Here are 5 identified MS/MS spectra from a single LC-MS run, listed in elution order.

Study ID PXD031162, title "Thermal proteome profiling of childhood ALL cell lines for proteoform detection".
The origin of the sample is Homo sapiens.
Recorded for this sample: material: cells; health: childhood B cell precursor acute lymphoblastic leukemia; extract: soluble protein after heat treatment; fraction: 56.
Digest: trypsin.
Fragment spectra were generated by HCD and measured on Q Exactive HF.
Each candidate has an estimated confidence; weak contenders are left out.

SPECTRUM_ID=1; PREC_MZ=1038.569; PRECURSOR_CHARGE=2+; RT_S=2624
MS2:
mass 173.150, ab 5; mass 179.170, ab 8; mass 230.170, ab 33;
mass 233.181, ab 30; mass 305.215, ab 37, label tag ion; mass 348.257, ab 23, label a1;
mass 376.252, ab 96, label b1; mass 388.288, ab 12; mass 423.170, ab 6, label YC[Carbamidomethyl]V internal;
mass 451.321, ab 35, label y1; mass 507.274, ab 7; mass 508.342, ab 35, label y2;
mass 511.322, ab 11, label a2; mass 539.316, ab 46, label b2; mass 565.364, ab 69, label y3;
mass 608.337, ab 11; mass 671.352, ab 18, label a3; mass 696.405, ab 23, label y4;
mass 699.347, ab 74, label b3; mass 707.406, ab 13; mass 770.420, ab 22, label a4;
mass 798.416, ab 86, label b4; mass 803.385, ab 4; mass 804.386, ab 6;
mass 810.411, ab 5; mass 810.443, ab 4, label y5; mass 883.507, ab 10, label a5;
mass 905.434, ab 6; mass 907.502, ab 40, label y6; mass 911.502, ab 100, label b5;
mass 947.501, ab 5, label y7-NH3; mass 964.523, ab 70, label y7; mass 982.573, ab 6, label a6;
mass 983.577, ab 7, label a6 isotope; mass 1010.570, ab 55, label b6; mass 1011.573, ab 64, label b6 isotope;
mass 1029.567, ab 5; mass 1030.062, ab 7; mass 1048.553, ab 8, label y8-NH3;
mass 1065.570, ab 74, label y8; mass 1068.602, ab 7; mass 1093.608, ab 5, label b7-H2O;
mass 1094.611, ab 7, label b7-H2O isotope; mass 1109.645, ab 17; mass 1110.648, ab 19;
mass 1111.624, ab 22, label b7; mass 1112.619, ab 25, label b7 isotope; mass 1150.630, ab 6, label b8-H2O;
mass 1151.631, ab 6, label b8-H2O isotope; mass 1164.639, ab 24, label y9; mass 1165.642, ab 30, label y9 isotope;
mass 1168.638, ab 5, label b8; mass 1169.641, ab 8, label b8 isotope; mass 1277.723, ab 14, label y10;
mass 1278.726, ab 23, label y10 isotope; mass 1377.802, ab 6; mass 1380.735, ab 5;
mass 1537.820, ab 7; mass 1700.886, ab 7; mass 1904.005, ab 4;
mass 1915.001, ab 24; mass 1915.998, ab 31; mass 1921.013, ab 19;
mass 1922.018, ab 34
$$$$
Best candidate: [TMTpro]-AYC[Carbamidomethyl]VLVTGPNMGGK[TMTpro] via the M+1 peak, 0.99
Modified residues: a TMTpro tag on the N-terminus, carbamidomethylation on C3 and a TMTpro tag on K14

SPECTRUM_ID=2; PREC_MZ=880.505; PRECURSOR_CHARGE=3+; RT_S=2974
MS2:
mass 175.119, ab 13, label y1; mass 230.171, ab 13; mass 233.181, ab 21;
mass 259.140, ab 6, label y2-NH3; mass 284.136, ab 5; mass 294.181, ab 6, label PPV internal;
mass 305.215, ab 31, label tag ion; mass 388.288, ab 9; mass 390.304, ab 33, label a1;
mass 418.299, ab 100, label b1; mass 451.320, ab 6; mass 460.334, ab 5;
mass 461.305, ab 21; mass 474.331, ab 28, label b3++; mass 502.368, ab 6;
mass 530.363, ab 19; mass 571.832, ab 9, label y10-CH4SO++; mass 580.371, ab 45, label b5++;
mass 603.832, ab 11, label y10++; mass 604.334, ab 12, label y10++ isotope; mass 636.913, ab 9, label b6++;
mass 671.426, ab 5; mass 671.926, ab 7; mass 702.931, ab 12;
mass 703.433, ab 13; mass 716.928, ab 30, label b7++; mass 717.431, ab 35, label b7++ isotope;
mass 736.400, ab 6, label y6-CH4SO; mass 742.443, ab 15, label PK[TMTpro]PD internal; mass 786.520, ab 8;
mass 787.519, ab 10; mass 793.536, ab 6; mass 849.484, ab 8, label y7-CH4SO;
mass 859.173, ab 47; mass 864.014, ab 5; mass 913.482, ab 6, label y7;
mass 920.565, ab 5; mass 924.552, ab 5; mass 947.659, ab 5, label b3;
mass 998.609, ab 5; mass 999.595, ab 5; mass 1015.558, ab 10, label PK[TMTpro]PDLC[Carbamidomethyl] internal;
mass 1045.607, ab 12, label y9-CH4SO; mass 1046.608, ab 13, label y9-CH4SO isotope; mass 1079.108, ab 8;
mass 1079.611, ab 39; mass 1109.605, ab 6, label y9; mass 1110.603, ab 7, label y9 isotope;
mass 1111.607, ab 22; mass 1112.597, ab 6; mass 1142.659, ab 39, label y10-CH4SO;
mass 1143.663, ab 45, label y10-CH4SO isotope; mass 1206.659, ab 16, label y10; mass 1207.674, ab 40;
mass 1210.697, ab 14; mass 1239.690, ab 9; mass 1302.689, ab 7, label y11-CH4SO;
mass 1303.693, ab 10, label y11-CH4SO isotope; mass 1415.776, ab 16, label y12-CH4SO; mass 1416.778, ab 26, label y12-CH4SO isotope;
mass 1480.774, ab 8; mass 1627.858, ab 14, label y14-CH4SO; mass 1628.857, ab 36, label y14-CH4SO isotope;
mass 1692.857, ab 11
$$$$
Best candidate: [TMTpro]-LPK[TMTpro]PDLC[Carbamidomethyl]PPVLYTLM[Oxidation]TR via the M+1 peak, 0.99
Modified residues: a TMTpro tag on the N-terminus, a TMTpro tag on K3, carbamidomethylation on C7 and oxidation on M15

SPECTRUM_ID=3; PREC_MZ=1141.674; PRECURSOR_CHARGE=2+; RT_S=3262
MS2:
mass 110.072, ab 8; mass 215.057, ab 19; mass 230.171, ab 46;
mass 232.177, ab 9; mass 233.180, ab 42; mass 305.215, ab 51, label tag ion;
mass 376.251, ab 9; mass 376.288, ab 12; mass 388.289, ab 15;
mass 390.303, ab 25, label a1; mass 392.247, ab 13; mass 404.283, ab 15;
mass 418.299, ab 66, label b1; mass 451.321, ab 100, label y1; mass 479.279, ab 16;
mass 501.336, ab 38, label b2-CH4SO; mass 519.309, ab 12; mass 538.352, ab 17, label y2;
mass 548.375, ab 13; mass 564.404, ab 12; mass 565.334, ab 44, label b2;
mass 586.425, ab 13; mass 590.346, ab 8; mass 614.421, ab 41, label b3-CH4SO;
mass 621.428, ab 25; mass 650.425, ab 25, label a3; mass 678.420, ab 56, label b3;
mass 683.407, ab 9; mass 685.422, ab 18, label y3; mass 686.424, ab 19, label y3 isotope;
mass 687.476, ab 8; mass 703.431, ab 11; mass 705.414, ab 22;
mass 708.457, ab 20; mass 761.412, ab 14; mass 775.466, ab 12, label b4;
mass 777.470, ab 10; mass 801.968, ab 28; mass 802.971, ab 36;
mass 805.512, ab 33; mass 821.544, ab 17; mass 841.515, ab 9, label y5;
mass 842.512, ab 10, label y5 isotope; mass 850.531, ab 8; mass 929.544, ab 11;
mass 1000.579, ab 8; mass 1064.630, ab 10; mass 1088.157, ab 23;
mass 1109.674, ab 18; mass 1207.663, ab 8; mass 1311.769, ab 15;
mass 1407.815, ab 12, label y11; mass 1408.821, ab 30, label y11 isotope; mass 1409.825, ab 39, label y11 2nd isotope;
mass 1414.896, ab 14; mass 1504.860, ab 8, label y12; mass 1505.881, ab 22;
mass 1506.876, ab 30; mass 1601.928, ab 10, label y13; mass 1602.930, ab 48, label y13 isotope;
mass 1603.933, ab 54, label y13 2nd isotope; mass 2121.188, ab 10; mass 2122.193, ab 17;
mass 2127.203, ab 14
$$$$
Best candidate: [TMTpro]-LM[Oxidation]LPPPPLTASGVFSK[TMTpro] via the M+3 peak, 0.99
Modified residues: a TMTpro tag on the N-terminus, oxidation on M2 and a TMTpro tag on K16

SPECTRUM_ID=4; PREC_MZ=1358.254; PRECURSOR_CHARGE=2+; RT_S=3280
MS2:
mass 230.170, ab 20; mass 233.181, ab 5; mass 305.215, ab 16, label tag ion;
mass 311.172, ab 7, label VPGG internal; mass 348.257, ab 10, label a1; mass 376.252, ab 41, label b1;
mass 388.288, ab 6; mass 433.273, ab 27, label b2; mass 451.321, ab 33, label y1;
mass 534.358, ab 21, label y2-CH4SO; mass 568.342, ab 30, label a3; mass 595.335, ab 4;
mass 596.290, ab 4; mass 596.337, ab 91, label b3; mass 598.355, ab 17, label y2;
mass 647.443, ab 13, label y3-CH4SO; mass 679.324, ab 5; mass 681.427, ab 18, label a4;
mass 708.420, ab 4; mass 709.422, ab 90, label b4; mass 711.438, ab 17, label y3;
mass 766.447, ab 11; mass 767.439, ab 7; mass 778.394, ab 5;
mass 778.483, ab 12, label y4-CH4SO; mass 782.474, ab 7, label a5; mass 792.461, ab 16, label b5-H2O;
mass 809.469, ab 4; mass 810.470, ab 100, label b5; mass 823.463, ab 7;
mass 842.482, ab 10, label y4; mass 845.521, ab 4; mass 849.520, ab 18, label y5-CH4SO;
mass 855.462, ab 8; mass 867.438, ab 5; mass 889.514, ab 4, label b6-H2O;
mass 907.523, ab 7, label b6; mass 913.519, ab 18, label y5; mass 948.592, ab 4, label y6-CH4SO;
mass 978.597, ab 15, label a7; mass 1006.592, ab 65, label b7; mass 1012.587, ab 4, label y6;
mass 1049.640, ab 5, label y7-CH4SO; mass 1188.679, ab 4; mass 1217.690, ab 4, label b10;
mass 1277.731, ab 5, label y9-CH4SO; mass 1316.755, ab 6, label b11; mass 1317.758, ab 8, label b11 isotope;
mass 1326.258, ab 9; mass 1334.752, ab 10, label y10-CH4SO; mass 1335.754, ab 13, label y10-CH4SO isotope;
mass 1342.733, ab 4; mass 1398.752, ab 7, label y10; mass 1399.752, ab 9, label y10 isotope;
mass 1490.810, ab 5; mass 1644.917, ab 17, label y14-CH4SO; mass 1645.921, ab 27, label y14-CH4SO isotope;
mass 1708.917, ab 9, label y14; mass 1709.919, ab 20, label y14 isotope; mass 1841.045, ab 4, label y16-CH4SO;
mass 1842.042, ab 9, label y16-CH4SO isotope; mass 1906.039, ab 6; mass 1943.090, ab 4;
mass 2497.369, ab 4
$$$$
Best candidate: [TMTpro]-AGYITPVPGGVGPMTVAMLM[Oxidation]K[TMTpro] via the M+1 peak, 0.99
Modified residues: a TMTpro tag on the N-terminus, oxidation on M20 and a TMTpro tag on K21

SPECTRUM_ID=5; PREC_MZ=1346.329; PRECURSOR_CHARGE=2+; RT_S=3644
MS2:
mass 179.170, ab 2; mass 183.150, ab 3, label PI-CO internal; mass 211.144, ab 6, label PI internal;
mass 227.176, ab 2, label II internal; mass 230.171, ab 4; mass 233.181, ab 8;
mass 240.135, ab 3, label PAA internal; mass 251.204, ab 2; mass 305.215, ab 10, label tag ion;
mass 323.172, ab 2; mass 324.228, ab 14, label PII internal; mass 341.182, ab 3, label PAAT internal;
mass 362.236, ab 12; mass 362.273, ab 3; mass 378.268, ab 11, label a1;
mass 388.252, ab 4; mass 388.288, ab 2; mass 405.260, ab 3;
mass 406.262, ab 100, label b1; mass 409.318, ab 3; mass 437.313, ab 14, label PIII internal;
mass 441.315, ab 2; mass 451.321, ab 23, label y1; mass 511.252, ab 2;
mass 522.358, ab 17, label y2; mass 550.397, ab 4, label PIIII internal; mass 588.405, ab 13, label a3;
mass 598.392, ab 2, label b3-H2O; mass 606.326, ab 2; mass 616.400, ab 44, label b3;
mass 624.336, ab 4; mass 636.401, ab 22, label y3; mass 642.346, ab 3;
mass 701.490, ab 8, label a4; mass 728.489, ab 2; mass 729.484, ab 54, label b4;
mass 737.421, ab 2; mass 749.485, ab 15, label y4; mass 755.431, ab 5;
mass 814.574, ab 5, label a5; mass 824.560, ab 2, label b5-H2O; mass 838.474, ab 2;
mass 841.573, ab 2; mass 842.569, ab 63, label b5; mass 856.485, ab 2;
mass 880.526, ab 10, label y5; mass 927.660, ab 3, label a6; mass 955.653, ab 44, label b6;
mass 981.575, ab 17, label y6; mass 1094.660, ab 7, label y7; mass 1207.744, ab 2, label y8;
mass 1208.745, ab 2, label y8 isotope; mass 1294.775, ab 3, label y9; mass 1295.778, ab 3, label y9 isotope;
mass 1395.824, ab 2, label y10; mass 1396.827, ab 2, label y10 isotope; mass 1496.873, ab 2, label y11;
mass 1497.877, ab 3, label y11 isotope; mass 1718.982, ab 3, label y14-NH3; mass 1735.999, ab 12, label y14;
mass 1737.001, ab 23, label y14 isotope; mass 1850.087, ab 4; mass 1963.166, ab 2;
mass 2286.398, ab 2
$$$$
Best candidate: [TMTpro]-TPIIIIPAATTSLITMLNAK[TMTpro] via the M+1 peak, 0.99
Modified residues: a TMTpro tag on the N-terminus and a TMTpro tag on K20